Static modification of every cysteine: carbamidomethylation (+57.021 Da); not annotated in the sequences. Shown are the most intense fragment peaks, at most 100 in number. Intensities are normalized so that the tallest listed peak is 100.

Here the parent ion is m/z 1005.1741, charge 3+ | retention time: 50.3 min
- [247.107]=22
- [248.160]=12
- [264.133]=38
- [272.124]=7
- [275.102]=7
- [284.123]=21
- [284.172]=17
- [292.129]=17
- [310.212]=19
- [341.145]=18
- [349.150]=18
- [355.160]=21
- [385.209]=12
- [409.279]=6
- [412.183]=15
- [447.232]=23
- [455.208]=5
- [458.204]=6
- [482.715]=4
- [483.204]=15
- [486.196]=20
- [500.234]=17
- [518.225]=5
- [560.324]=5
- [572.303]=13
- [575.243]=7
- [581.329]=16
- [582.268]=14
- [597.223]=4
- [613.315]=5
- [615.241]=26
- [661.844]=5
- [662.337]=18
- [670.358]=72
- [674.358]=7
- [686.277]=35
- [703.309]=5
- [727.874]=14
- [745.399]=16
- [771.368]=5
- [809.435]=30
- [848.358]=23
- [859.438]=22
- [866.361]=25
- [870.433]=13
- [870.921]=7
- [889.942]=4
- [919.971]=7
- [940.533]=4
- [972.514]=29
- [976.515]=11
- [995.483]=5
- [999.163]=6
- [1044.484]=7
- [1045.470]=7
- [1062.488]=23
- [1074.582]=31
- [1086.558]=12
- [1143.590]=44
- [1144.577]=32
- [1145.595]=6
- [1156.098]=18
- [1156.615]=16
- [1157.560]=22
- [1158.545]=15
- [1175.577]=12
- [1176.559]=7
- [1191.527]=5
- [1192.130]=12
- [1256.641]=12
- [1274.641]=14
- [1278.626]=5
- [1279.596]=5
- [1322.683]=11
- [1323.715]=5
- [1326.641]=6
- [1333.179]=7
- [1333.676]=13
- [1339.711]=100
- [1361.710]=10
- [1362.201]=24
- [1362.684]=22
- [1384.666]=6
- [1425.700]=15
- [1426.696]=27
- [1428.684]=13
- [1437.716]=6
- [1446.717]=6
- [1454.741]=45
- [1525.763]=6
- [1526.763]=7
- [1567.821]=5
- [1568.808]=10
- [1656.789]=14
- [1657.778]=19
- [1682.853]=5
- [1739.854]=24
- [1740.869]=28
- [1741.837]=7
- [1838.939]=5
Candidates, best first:
1) QYGPGEAYPVLVGDIDPVGNLNANIYHK - 99%
Modified residues: none
Elemental formula: C137H205N35O42
Error: +0.8 ppm
Matched intensity: 76%
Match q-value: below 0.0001
Species: Nezara viridula
Fragment annotation:
264.133 → a2
272.124 → int(VGD)
275.102 → b2-NH3
284.123 → int(PGE)
284.172 → y2
292.129 → b2
310.212 → int(PVL)
341.145 → int(GPGE)
349.150 → b3
355.160 → int(PGEA)
385.209 → int(LVGD)
409.279 → int(PVLV)
447.232 → y3
486.196 → b5-NH3
518.225 → int(PGEAY)
560.324 → y4
572.303 → y10++
581.329 → int(PVLVGD)
613.315 → y11-NH3++
615.241 → b6-NH3
661.844 → y12-NH3++
670.358 → y12++
674.358 → y5
686.277 → b7-NH3
703.309 → b7
727.874 → y13++
745.399 → y6
848.358 → b8-H2O
859.438 → y7
866.361 → b8
870.433 → y16++
919.971 → y17++
972.514 → y8
976.515 → y18++
999.163 → precursor-H2O+++
1044.484 → b10-H2O
1045.470 → b10-NH3
1062.488 → b10
1074.582 → y20++
1086.558 → y9
1143.590 → y10
1156.098 → y21++
1157.560 → b11-H2O
1158.545 → b11-NH3
1175.577 → b11
1256.641 → b12-H2O
1274.641 → b12
1322.683 → y12-NH3
1333.179 → y25++
1333.676 → y25++ iso1
1339.711 → y12
1361.710 → y26++
1362.201 → y26++ iso1
1425.700 → b27-NH3++
1428.684 → b14-H2O
1437.716 → y13-NH3
1446.717 → b14
1454.741 → y13
1567.821 → y14
1656.789 → b16-H2O
1657.778 → b16-NH3
1682.853 → y15
1739.854 → y16
1740.869 → y16 iso1
1838.939 → y17

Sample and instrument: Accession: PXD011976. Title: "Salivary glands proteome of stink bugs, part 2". Origin (species): Nezara viridula. The digest was prepared with trypsin. The instrument used was Q Exactive Plus.